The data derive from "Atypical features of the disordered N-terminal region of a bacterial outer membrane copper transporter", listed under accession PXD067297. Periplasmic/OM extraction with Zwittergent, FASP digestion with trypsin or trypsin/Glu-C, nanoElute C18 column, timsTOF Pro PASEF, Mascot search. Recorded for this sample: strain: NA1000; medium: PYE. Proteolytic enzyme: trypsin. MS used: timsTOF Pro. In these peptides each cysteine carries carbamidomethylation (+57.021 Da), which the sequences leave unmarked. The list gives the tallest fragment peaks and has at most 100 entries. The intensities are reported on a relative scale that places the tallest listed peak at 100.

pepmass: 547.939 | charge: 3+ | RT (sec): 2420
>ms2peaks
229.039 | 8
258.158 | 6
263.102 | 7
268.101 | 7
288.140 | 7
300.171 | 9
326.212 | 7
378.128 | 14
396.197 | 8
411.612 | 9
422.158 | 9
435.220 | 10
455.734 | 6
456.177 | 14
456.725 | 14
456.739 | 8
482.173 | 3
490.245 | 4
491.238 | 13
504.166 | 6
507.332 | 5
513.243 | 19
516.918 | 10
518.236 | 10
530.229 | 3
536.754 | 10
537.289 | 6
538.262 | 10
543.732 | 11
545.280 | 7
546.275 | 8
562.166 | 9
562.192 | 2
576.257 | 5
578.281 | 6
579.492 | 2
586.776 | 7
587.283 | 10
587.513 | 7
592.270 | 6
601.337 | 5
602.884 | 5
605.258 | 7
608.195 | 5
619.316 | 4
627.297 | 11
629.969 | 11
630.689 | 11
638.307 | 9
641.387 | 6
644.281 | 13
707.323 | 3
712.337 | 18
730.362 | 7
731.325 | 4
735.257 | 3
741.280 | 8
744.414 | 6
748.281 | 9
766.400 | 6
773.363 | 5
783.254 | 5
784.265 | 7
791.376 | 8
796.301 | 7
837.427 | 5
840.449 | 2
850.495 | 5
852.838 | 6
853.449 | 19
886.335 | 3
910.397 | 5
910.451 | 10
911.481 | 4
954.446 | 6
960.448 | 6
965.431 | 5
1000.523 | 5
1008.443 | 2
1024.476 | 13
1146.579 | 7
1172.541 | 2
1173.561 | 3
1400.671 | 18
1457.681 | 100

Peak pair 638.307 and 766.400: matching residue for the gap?
Spacing 128.093 -> lysine (K), residue mass 128.095.

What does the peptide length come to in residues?
Length: 16 residues.

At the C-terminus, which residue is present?
The residue is arginine (R).

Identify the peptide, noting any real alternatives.
  AIGLDFDGSKFGMGAR	near certain

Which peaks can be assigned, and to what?
491.24 (y5), 638.31 (y6), 766.40 (y7), 910.45 (y9), 455.73 (y9^2+), 513.24 (y10^2+), 1172.54 (y11), 586.78 (y11^2+), 644.28 (y12^2+), 1400.67 (y13), 1457.68 (y14), 1008.44 (y10-NH3), 378.13 (int DFD), 587.28 (y11^2+ isotope)